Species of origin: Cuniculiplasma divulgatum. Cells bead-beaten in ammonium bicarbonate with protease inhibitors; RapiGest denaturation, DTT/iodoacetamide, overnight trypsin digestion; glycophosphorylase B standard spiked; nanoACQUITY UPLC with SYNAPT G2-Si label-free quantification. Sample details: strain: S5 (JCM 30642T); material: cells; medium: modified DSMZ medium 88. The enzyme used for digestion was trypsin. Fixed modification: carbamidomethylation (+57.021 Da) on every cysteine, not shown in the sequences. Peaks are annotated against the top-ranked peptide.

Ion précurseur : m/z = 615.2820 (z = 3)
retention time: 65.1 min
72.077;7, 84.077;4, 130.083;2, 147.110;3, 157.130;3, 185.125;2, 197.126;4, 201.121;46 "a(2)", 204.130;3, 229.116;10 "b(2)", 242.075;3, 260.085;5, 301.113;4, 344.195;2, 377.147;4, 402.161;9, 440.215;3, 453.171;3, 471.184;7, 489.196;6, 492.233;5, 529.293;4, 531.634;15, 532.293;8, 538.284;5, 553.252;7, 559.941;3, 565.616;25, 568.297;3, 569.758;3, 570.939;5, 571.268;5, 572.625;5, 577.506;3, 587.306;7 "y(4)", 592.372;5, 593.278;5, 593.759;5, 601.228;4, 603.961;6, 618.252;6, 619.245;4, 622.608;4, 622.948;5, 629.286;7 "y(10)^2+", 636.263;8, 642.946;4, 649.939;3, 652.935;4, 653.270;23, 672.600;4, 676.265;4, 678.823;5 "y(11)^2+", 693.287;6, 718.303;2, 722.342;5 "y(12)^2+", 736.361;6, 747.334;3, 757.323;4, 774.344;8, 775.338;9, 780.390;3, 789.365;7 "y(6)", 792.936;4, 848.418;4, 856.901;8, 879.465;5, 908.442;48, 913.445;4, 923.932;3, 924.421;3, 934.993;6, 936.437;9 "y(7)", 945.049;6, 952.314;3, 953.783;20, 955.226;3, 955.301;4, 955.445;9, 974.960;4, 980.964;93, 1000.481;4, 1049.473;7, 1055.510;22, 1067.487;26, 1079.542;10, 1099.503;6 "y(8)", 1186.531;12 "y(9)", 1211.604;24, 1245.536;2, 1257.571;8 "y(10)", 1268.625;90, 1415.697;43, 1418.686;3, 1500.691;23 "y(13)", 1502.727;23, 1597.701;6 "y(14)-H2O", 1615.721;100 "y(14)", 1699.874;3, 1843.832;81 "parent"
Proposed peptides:
1. DIDGSVASYFSDHFQR (almost certain, 99%)
Modifications: none; Formula: C81H114N22O28; Calculated mass: 1842.8173 Da; Error: +3.7 ppm; Explained intensity: 30%; Cleavages seen: 10 of 15; Residues the ladder does not order: D1-I2, S11-D12, H13-R16